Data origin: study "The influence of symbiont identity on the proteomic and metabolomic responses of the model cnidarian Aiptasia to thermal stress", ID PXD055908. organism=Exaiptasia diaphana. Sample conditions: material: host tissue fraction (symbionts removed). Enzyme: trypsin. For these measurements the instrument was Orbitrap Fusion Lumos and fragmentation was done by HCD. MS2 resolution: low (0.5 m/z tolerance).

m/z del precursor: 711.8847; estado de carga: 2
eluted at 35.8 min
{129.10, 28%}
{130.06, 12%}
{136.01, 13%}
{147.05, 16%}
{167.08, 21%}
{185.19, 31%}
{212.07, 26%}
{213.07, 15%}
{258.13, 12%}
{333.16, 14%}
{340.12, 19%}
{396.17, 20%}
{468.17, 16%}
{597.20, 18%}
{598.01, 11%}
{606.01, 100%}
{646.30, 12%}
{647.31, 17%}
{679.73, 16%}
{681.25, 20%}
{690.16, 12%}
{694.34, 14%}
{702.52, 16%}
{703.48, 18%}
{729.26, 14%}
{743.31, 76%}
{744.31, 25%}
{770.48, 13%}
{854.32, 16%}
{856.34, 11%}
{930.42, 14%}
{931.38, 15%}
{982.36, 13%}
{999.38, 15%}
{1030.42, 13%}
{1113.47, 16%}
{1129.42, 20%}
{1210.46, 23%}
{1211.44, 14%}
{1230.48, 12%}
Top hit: LVPNQQPAEIE(cam)K (tentative) or LVPNQQPAE(cam)IEK (speculative)
From protein: Peptidase M20 dimerisation domain-containing protein (A0A913XXN4)
Residues: 295-306
Taxon: Exaiptasia diaphana
Fragment assignments for the first candidate: 129.10 = y1-18 | 147.05 = y1 | 185.19 = a2 | 213.07 = b2 | 333.16 = y2 | 396.17 = a4 | 606.01 = y10^2 | 646.30 = y5 | 743.31 = y6 | 744.31 = y6 M+1 | 854.32 = y7-17 | 982.36 = y8-17 | 999.38 = y8 | 1113.47 = y9 | 1210.46 = y10 | 1211.44 = y10 M+1